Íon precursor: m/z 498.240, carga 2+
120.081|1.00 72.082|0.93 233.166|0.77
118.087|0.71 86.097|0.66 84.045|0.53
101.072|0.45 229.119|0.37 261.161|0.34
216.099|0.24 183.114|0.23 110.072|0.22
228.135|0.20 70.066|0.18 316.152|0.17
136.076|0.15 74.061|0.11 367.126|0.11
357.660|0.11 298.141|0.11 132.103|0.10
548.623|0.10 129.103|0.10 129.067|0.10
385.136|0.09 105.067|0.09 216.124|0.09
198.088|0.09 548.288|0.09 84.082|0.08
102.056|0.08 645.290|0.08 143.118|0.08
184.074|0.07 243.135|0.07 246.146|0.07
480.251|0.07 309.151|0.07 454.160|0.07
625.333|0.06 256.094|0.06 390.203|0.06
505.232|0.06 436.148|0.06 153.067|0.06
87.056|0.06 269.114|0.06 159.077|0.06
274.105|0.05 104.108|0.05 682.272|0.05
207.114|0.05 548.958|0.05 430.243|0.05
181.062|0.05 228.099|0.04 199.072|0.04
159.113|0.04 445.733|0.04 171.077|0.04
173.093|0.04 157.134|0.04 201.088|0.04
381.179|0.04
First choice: FLEDGTSQV - very strong
Mods: none | Elemental formula: C43H66N10O17 | Monoisotopic mass: 994.4607 Da | Explained intensity: 69% | Cleavages seen: 5 of 8 | From protein: MAP7 domain-containing protein 3 (MAP7D3, Q8IWC1) | Precursor neutral mass: 994.465 Da
Annotation: 72.082 [immonium V]; 74.061 [immonium T]; 84.045 [immonium E-H2O]; 86.097 [immonium L/I]; 101.072 [immonium Q]; 102.056 [immonium E]; 118.087 [y1]; 120.081 [immonium F]; 159.077 [internal-GT]; 198.088 [internal-SQ-H2O]; 216.099 [internal-SQ]; 228.135 [y2-H2O]; 229.119 [y2-NH3]; 233.166 [a2]; 243.135 [internal-LE]; 246.146 [y2]; 256.094 [internal-DGT-H2O]; 261.161 [b2]; 274.105 [internal-DGT]; 316.152 [y3-NH3]; 390.203 [b3]; 505.232 [b4]; 645.290 [b6-H2O]

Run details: Sample organism: Homo sapiens. The sample: strain: HAP1; material: cultured cells; extract: HLA class I immunopeptides (W6/32 immunoprecipitation). The peptides were analyzed without enzymatic digestion. Fragment spectra were generated by HCD and measured on Q Exactive HF.